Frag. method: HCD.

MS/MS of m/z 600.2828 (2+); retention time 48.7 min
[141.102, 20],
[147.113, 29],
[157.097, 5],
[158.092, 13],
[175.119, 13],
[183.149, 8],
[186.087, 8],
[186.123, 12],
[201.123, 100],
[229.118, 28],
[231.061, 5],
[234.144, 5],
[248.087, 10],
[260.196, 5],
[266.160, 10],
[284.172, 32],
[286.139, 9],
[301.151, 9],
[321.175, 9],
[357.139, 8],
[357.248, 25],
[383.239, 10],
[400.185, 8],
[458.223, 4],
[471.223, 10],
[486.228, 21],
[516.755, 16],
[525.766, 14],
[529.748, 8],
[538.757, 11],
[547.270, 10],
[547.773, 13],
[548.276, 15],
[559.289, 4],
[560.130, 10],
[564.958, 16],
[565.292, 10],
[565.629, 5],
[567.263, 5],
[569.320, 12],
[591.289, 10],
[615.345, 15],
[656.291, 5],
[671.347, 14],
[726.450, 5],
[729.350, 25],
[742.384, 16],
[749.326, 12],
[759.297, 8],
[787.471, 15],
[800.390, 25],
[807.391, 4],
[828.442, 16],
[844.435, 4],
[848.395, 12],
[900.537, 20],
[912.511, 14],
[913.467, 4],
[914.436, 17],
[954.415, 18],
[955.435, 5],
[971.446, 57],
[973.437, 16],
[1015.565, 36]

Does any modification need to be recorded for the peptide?
Yes, the peptide is modified: carbamidomethylation on C6.

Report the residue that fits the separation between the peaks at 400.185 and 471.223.
The difference is 71.038, which corresponds to alanine (A), residue mass 71.037.

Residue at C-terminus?
It is lysine (K).

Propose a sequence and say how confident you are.
DLGNAC(+57.02)WVHK, 99%

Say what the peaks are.
147.113 (y1 +K); 284.172 (y2 +H); 383.239 (y3 +V); 569.320 (y4 +W); 729.350 (y5 +C(+57.02)); 800.390 (y6 +A); 914.436 (y7 +N); 971.446 (y8 +G); 486.228 (y8^2+); 229.118 (b2 +DL); 286.139 (b3 +G); 400.185 (b4 +N); 471.223 (b5 +A); 266.160 (y2-H2O); 954.415 (y8-NH3); 201.123 (a2); 158.092 (int NA-CO); 186.087 (int NA)